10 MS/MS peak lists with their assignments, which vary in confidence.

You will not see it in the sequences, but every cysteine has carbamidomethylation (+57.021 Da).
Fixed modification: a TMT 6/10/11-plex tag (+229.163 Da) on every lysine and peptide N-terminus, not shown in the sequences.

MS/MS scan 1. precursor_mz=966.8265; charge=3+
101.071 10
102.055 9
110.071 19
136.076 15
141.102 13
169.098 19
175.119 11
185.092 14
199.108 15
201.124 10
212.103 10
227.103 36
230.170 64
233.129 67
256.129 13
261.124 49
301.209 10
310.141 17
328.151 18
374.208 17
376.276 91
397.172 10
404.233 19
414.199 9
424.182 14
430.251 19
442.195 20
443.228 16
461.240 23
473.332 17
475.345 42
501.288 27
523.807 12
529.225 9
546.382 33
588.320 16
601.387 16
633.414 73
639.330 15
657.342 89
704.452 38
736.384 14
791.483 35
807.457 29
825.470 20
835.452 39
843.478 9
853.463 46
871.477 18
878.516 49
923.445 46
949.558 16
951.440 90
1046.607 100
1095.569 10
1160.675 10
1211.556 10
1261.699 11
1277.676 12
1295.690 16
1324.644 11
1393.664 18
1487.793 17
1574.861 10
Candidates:
1) AEASS(+79.97)PVPYLSPETNPASSASAVK - 0.98
Backbone bonds with an ion: 18 of 23; Organism: Rattus norvegicus
Fragment ions: {"imm(E)": 102.055, "imm(Y)": 136.076, "int. PA-CO": 141.102, "int. PA": 169.098, "int. SP": 185.092, "int. PE-CO": 199.108, "int. LS": 201.124, "int. NP": 212.103, "int. PE": 227.103, "intact tag": 230.170, "int. PY-CO": 233.129, "int. PAS": 256.129, "int. PY": 261.124, "b1": 301.209, "int. PET-H2O": 310.141, "int. PET": 328.151, "int. PYL": 374.208, "y1": 376.276, "int. PASSA": 414.199, "b2": 430.251, "int. PETN": 442.195, "int. PYLS": 461.240, "y2": 475.345, "b3": 501.288, "y9^2": 523.807, "y3": 546.382, "b4": 588.320, "y4": 633.414, "b5-H3PO4": 657.342, "y5": 704.452, "y6": 791.483, "y15-H2O^2": 835.452, "b7-H3PO4": 853.463, "y7": 878.516, "a7": 923.445, "y8": 949.558, "b7": 951.440, "y9": 1046.607, "b9": 1211.556, "y11": 1261.699, "b10": 1324.644, "b11-H2O": 1393.664, "y13": 1487.793}

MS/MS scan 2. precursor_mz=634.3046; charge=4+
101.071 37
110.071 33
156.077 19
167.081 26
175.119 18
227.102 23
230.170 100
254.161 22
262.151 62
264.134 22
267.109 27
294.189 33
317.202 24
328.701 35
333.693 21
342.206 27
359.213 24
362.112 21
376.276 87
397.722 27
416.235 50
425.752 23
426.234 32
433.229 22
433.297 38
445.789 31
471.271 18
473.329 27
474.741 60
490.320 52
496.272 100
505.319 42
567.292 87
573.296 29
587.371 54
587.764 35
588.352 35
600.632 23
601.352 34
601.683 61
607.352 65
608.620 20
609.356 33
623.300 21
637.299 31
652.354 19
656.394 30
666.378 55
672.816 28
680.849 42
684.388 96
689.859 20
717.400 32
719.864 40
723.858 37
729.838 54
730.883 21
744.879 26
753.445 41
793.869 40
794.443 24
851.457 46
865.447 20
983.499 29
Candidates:
1) ADHRSS(+79.97)PNVANQPPS(+79.97)PGGK - 0.85
2) ADHRS(+79.97)SPNVANQPPS(+79.97)PGGK - 0.15
The site of the modification is ambiguous.
Backbone bonds with an ion: 10 of 18; Organism: Rattus norvegicus
Fragment ions for the first candidate: {"imm(Q)": 101.071, "imm(H)": 110.071, "intact tag": 230.170, "y4^2": 294.189, "y5-H3PO4^2": 328.701, "int. PPS(+79.97)": 362.112, "y1": 376.276, "b2": 416.235, "y7-H3PO4^2": 425.752, "b6-H3PO4^2": 433.229, "y2": 433.297, "y7^2": 474.741, "y3": 490.320, "y4": 587.371, "b8^2": 587.764, "b9^2": 637.299, "y5-H3PO4": 656.394, "b10^2": 672.816, "y11^2": 680.849, "b11^2": 729.838, "b12-H3PO4^2": 744.879, "y6-H3PO4": 753.445, "b12^2": 793.869, "b6-H3PO4": 865.447}

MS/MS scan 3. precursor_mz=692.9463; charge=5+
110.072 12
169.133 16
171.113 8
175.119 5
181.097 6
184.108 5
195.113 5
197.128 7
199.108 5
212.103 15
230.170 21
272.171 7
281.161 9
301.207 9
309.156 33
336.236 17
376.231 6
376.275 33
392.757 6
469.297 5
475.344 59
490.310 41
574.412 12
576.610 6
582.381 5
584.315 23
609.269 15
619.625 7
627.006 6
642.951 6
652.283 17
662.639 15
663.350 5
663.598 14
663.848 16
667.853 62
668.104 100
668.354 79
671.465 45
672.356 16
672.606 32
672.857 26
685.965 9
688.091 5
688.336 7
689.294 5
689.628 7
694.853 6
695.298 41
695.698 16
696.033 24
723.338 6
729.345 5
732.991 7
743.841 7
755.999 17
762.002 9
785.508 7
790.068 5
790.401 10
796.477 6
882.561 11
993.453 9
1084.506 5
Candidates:
1) QKS(+79.97)NSQCDSHDEEISPTPPNPVVK - 0.80
2) QKSNS(+79.97)QCDSHDEEISPTPPNPVVK - 0.15
The site of the modification is ambiguous.
Fragment ions for the first candidate: {"imm(H)": 110.072, "intact tag": 230.170, "int. PPN": 309.156, "y4^2": 336.236, "y1": 376.275, "b3-H3PO4^2": 392.757, "y2": 475.344, "y7^2": 490.310, "y3": 574.412, "b11^3": 609.269, "b12^3": 652.283, "y4": 671.465, "b8-H3PO4^2": 694.853, "b13^3": 695.298, "b14^3": 732.991, "b8^2": 743.841, "b15^3": 762.002, "y5": 785.508, "y6": 882.561, "b13-H3PO4^2": 993.453}

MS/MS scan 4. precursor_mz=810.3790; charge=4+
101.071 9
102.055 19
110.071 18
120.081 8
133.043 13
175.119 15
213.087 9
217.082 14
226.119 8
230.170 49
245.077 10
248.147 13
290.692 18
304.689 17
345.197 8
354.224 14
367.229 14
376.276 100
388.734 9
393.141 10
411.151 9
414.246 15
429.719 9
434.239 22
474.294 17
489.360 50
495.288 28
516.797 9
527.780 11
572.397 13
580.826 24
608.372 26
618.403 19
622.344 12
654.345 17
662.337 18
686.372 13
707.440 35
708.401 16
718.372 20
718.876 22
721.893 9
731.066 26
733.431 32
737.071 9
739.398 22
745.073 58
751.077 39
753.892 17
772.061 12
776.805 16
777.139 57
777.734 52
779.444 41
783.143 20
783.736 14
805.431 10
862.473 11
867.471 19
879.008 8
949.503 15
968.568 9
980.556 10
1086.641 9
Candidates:
1) HQIVCINNDLSEES(+79.97)PDESEDEIK - 0.85
2) HQIVCINNDLS(+79.97)EESPDESEDEIK - 0.15
The site of the modification is ambiguous.
Backbone bonds with an ion: 14 of 22
Fragment ions for the first candidate: {"imm(Q)": 101.071, "imm(E)": 102.055, "imm(H)": 110.071, "imm(C(cam))": 133.043, "intact tag": 230.170, "b2^2": 248.147, "b3^2": 304.689, "b4^2": 354.224, "b1": 367.229, "y1": 376.276, "b5^2": 434.239, "y2": 489.360, "b2": 495.288, "b3": 608.372, "y3": 618.403, "b9^2": 662.337, "b4": 707.440, "b10^2": 718.876, "y4": 733.431, "y5": 862.473, "b5": 867.471, "y6": 949.503, "b6": 980.556}

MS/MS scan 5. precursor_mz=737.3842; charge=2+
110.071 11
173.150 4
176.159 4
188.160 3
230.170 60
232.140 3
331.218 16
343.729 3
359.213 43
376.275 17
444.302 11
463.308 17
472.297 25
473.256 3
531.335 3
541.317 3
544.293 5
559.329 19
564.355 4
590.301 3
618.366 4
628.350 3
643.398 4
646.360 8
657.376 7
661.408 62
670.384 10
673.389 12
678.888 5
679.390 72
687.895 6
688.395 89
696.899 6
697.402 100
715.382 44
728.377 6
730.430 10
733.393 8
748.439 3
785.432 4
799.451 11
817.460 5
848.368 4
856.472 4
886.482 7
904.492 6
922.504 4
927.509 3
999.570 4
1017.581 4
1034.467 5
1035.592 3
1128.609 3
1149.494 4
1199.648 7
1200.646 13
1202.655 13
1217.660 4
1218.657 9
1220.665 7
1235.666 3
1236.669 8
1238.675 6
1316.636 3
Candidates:
1) EISSS(+79.97)PTSK - 0.90
2) EISS(+79.97)SPTSK - 0.05
The site of the modification is ambiguous.
Backbone bonds with an ion: 8 of 8; Organism: Rattus norvegicus
Fragment ions for the first candidate: {"intact tag": 230.170, "a1": 331.218, "b1": 359.213, "y1": 376.275, "a2": 444.302, "y2": 463.308, "b2": 472.297, "a3": 531.335, "b3-H2O": 541.317, "b3": 559.329, "y3": 564.355, "a4": 618.366, "b4-H2O": 628.350, "y4-H2O": 643.398, "b4": 646.360, "y4": 661.408, "prec-H3PO4^2": 688.395, "b5-H3PO4": 715.382, "prec-H2O^2": 728.377, "y5-H3PO4": 730.430, "y6-H3PO4": 817.460, "y7-H3PO4": 904.492, "y8-H3PO4": 1017.581}

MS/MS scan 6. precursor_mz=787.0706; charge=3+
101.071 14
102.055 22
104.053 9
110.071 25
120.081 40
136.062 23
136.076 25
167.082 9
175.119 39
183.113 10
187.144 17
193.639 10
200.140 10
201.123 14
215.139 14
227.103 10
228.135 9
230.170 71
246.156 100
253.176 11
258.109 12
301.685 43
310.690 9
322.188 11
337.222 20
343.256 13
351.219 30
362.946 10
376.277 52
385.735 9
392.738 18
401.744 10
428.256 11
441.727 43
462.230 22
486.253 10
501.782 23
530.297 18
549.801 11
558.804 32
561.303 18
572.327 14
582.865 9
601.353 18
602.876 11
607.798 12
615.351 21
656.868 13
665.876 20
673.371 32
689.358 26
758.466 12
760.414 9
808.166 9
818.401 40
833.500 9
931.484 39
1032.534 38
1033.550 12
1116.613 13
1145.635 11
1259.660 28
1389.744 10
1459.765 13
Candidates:
1) RFS(+79.97)VTAEGGLTLEQVTDAR - 0.98
Backbone bonds with an ion: 12 of 18; Organism: Rattus norvegicus
Fragment ions: {"imm(Q)": 101.071, "imm(E)": 102.055, "imm(F)": 120.081, "y1": 175.119, "int. VT-H2O": 183.113, "int. LT-CO": 187.144, "b1^2": 193.639, "int. QV-CO": 200.140, "int. VT": 201.123, "int. LT": 215.139, "int. QV": 228.135, "intact tag": 230.170, "y2": 246.156, "int. EQ": 258.109, "b3-H3PO4^2": 301.685, "b4-H3PO4^2": 351.219, "b5-H3PO4^2": 401.744, "b5-H2O^2": 441.727, "y4": 462.230, "b6^2": 486.253, "b7-H3PO4^2": 501.782, "b8-H3PO4^2": 530.297, "b9-H3PO4^2": 558.804, "y5": 561.303, "b9^2": 607.798, "b10-H3PO4^2": 615.351, "b11-H3PO4^2": 665.876, "y6": 689.358, "y7": 818.401, "y8": 931.484, "y9": 1032.534, "y12": 1259.660}

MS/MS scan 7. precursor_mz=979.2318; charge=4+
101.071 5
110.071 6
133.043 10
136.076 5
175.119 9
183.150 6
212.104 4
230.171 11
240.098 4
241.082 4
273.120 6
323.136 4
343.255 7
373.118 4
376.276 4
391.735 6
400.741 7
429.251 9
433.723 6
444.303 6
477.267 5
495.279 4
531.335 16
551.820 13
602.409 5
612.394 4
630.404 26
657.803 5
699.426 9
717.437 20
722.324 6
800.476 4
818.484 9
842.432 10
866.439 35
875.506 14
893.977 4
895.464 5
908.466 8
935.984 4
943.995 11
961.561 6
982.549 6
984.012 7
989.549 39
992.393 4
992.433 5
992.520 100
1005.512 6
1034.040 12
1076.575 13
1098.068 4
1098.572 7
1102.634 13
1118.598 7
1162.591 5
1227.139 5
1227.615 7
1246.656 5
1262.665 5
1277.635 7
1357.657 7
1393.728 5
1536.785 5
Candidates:
1) ITSVSTGNLCTEEQT(+79.97)PPPRPEAYPIPTQTYTR - 0.99
Backbone bonds with an ion: 17 of 31
Fragment ions: {"imm(Q)": 101.071, "imm(C(cam))": 133.043, "imm(Y)": 136.076, "y1": 175.119, "intact tag": 230.171, "int. TGN": 273.120, "b1": 343.255, "y7^2": 433.723, "b2": 444.303, "b3": 531.335, "a4": 602.409, "b4-H2O": 612.394, "b4": 630.404, "b5-H2O": 699.426, "b5": 717.437, "b6-H2O": 800.476, "b6": 818.484, "y7": 866.439, "b7": 875.506, "y15^2": 895.464, "y16^2": 943.995, "y17-NH3^2": 984.012, "b8": 989.549, "y17^2": 992.520, "y18-H3PO4^2": 1034.040, "y9": 1076.575, "y19-H3PO4^2": 1098.068, "y19-H3PO4^2+i": 1098.572, "b9": 1102.634, "y20-H3PO4^2": 1162.591, "b10": 1262.665, "y22-H3PO4^2": 1277.635, "y23-H3PO4^2": 1357.657, "y13": 1536.785}

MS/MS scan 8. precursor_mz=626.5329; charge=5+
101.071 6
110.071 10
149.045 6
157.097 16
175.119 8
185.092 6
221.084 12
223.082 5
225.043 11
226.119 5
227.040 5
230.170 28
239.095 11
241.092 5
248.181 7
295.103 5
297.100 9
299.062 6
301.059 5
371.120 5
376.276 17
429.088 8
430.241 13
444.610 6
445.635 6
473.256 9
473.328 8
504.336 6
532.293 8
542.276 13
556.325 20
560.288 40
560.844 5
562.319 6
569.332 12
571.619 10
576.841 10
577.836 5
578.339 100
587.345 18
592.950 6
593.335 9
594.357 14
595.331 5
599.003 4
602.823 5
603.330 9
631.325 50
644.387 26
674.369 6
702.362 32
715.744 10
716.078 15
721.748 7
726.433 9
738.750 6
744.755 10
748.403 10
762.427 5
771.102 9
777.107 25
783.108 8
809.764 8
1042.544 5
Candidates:
1) ENSAAPS(+79.97)PIRPHSTSPAKEEQK - 0.45
2) ENSAAPSPIRPHSTS(+79.97)PAKEEQK - 0.30
3) ENSAAPSPIRPHS(+79.97)TSPAKEEQK - 0.10
The site of the modification is ambiguous.
Organism: Rattus norvegicus
Fragment ions for the first candidate: {"imm(Q)": 101.071, "imm(H)": 110.071, "intact tag": 230.170, "y1": 376.276, "b2": 473.256, "y2": 504.336, "a3": 532.293, "b3-H2O": 542.276, "b3": 560.288, "y6-NH3^2": 587.345, "a4": 603.330, "b4": 631.325, "y7^2": 644.387, "a5": 674.369, "b5": 702.362, "y15^3": 721.748, "y17^3": 809.764}

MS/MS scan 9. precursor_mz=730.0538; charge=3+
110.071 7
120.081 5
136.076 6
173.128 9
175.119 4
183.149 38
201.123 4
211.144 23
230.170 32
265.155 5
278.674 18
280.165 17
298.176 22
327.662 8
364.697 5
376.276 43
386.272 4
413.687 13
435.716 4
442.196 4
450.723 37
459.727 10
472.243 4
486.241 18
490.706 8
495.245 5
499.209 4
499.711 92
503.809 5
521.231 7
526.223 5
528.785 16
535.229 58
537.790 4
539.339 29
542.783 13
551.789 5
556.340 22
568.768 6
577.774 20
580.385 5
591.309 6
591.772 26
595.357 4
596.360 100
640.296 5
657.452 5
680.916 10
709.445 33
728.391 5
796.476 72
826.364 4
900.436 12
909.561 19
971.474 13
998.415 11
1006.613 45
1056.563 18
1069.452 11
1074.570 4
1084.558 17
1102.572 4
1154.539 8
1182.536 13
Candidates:
1) RS(+79.97)TGDGDALPLSLGYK - 0.60
2) RST(+79.97)GDGDALPLSLGYK - 0.35
The site of the modification is ambiguous.
Fragment ions for the first candidate: {"imm(Y)": 136.076, "int. LS-CO": 173.128, "int. LP-CO": 183.149, "int. LS": 201.123, "int. LP": 211.144, "intact tag": 230.170, "b3-H3PO4^2": 278.674, "int. PLS-H2O": 280.165, "int. PLS": 298.176, "b3^2": 327.662, "b5-H3PO4^2": 364.697, "y1": 376.276, "b1": 386.272, "b5^2": 413.687, "b6^2": 442.196, "b7-H3PO4^2": 450.723, "b8-H3PO4^2": 486.241, "b7-H2O^2": 490.706, "b7^2": 499.711, "y7^2": 503.809, "b8-H2O^2": 526.223, "b8^2": 535.229, "y2": 539.339, "b9-H3PO4^2": 542.783, "b3-H3PO4": 556.340, "b10-H3PO4^2": 591.309, "b9^2": 591.772, "y3": 596.360, "b10^2": 640.296, "y4": 709.445, "b5-H3PO4": 728.391, "y5": 796.476, "b5": 826.364, "b7-H3PO4": 900.436, "y6": 909.561, "b8-H3PO4": 971.474, "b7": 998.415, "y7": 1006.613, "b8": 1069.452, "b9-H3PO4": 1084.558, "a9": 1154.539, "b9": 1182.536}

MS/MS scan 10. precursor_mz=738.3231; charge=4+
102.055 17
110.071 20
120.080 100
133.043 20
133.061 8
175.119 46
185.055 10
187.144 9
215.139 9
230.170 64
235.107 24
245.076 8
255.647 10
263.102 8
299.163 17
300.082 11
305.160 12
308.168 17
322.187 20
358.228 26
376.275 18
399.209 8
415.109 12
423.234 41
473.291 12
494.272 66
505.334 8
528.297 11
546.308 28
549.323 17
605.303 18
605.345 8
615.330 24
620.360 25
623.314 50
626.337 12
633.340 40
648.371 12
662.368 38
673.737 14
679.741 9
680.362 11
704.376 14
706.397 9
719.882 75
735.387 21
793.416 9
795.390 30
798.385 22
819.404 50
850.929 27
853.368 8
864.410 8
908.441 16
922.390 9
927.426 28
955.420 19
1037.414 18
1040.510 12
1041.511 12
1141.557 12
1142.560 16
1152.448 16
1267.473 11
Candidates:
1) QSTSADFKDFDDDS(+79.97)DDEATFR - 0.99
Backbone bonds with an ion: 16 of 20; Organism: Rattus norvegicus
Fragment ions: {"imm(E)": 102.055, "imm(F)": 120.080, "y1": 175.119, "intact tag": 230.170, "int. DF-CO": 235.107, "int. DE": 245.076, "int. DF": 263.102, "y2-NH3": 305.160, "y2": 322.187, "b1": 358.228, "y3": 423.234, "int. KD": 473.291, "y4": 494.272, "int. FK": 505.334, "b3-H2O": 528.297, "b3": 546.308, "y5-H2O": 605.303, "a4": 605.345, "b4-H2O": 615.330, "int. DFK": 620.360, "y5": 623.314, "b4": 633.340, "b8^2": 662.368, "b5": 704.376, "b9^2": 719.882, "int. DFKD": 735.387, "b10^2": 793.416, "b6": 819.404, "b11^2": 850.929, "y7": 853.368, "b12^2": 908.441, "y8-H3PO4": 922.390, "y9-H3PO4": 1037.414, "y10-H3PO4": 1152.448, "y11-H3PO4": 1267.473}

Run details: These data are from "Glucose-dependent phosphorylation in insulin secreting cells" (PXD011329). Species: Rattus norvegicus. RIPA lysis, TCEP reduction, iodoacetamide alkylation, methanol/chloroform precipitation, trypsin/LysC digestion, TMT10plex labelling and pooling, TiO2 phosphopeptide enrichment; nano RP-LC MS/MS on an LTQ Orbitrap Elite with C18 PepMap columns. Digest: trypsin. For these measurements the instrument was LTQ Orbitrap Elite.